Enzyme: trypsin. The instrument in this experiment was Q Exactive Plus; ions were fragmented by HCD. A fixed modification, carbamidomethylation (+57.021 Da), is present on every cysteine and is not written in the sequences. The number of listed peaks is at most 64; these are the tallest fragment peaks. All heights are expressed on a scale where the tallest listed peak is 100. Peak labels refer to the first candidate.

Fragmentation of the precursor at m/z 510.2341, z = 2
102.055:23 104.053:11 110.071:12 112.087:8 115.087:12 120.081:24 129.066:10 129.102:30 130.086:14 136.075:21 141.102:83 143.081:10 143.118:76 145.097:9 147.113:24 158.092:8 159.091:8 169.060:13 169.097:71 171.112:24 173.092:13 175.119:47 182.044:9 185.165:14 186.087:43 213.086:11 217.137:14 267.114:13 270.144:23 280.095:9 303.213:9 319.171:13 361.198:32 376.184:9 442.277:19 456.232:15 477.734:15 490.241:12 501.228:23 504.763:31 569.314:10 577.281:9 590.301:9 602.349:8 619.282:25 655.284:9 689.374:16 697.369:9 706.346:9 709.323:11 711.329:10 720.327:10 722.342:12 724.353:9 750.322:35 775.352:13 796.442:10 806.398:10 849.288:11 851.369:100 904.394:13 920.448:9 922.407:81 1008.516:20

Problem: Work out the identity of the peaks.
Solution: y1 175.119, y2 361.198, y3 490.241, y4 619.282, y5 750.322, y6 851.369, y7 922.407, b2 169.097, b3 270.144, y1-NH3 158.092, y7-H2O 904.394, a2 141.102, parent-H2O^2+ 501.228, internal AT-CO 145.097, internal AT 173.092, Imm-E 102.055, Imm-M 104.053, Imm-R-NH3 112.087, Imm-W 159.091

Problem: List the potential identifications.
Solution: PATMEEWR
Chance of being right: 99%
Not ruled out: none found

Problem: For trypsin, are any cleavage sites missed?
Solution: Missed sites: 0.